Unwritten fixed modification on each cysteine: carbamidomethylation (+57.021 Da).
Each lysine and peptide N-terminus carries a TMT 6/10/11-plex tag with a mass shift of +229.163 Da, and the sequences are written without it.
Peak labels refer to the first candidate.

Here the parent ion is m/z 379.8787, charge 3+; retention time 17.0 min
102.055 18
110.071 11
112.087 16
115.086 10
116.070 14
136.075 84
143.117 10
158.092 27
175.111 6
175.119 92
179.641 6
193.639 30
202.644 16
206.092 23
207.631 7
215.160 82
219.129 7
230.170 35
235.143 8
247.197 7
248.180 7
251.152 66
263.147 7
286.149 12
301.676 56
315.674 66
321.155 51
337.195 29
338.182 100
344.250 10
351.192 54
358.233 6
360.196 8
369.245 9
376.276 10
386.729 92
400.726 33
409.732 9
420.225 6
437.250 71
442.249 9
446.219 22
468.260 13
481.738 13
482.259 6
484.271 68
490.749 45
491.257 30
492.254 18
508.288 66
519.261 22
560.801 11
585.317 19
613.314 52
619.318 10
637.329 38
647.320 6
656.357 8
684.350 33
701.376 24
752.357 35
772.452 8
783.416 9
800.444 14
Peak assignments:
| m/z | ion |
|---|---|
| 102.055 | immonium E |
| 112.087 | immonium R-NH3 |
| 136.075 | immonium Y |
| 158.092 | y1-NH3 |
| 175.119 | y1 |
| 193.639 | b1++ |
| 219.129 | y3++ |
| 230.170 | whole tag |
| 251.152 | b2++ |
| 315.674 | b3++ |
| 321.155 | y2-NH3 |
| 338.182 | y2 |
| 351.192 | b4++ |
| 400.726 | b5++ |
| 420.225 | y3-NH3 |
| 437.250 | y3 |
| 482.259 | b6++ |
| 484.271 | b2-NH3 |
| 491.257 | y4-NH3 |
| 508.288 | y4 |
| 613.314 | b3-NH3 |
| 619.318 | y5-H2O |
| 637.329 | y5 |
| 684.350 | b4-NH3 |
| 701.376 | b4 |
| 752.357 | y6 |
| 772.452 | a5 |
| 783.416 | b5-NH3 |
| 800.444 | b5 |
Proposed peptide: RDEAVYR
Certainty: confident, 99%
Elemental formula: C46[13C]4H81N14[15N]O15; Theoretical neutral mass: 1136.6141 Da; Precursor error: +0.1 ppm; Matched intensity: 64%; Backbone bonds with an ion: 6 of 6; Protein: Long-chain-fatty-acid--CoA ligase ACSBG1 (ACSBG1, A0ABI7Z3X1); Residues: 721-727

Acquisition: Organism(s): Felis catus. Sample conditions: material: kidney medulla. The peptides result from digestion with trypsin. The instrument in this experiment was Orbitrap Fusion Lumos.